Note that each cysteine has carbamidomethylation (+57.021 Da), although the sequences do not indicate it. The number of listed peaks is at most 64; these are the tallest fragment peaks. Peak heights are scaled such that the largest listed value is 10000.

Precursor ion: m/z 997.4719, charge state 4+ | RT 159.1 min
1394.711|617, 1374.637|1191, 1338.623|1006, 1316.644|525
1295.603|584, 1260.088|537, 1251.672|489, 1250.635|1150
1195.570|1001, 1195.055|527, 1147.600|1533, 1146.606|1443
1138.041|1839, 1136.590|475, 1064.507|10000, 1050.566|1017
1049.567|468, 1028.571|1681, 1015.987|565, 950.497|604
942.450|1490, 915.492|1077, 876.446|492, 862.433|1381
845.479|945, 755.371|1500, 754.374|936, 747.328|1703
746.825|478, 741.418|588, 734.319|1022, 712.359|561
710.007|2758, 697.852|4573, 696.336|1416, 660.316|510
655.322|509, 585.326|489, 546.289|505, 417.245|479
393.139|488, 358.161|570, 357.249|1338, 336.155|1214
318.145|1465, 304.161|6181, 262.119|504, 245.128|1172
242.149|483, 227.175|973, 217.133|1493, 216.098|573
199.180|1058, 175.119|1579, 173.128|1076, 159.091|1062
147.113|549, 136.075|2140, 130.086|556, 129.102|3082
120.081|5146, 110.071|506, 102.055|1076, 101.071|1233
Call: STFFNVLTNSQASAENFPFCTIDPNESRVPVPDER isolated at M+1 (0.65) or STFFNVLTNSQASAEN[+0.9840]FPFCTIDPNESRVPVPDER (0.20) or none of these (0.15)
From protein: Obg-like ATPase 1 (OLA1, Q9NTK5) | Position in protein: 36-70 | Taxon: Homo sapiens
Assignments (first sequence):
mz,ion
101.071,imm Q
102.055,imm E
120.081,imm F
175.119,y1
216.098,int(TN)
217.133,int(FP-CO)
245.128,int(FP)
262.119,int(FN)
304.161,y2
318.145,b3-H2O
336.155,b3
696.336,b6
697.852,y12^2
710.007,y18^3
712.359,y6
734.319,int(PFCTID)
755.371,y13^2
862.433,y15^2
942.450,y16^2
950.497,y8-NH3
1015.987,y17^2
1064.507,y18^2
1138.041,y19^2
1195.055,y20^2
1338.623,y23^2
1394.711,y12

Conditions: Material from Homo sapiens was analysed. Proteins were proteolysed with trypsin. Peptides were fragmented with HCD.